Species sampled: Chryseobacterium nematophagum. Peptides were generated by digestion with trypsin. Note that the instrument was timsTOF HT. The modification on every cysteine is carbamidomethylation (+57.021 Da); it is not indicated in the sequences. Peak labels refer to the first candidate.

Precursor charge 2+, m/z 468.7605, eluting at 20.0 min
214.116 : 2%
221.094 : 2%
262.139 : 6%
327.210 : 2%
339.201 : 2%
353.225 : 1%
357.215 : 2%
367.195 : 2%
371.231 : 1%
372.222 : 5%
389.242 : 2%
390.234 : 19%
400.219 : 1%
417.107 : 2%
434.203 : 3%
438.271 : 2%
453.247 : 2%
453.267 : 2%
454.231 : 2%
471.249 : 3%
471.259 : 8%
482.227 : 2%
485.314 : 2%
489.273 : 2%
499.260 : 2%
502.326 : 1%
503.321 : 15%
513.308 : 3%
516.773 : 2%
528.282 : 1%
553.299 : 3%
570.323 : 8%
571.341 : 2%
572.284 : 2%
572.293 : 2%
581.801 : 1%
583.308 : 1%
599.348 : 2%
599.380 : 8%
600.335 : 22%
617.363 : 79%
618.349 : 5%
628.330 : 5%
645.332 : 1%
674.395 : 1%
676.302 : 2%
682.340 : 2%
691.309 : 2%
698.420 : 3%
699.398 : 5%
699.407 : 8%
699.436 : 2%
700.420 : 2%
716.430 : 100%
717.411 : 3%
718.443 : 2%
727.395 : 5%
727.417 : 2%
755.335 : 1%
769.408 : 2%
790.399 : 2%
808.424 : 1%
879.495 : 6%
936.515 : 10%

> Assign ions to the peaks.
[(262.139, "y2"), (390.234, "y3"), (503.321, "y4"), (617.363, "y5"), (716.430, "y6"), (879.495, "y7"), (221.094, "b2"), (434.203, "b4"), (790.399, "b7"), (372.222, "y3-H2O"), (485.314, "y4-H2O"), (599.348, "y5-H2O"), (600.335, "y5-NH3"), (698.420, "y6-H2O"), (699.407, "y6-NH3"), (936.515, "p"), (357.215, "internal IKD"), (471.259, "internal NIKD")]

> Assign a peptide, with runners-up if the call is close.
GYVNIKDK
Confidence: almost certain

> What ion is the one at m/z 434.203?
m/z 434.203 is assigned as b4, that is, the first 4 residues (GYVN), charge 1+.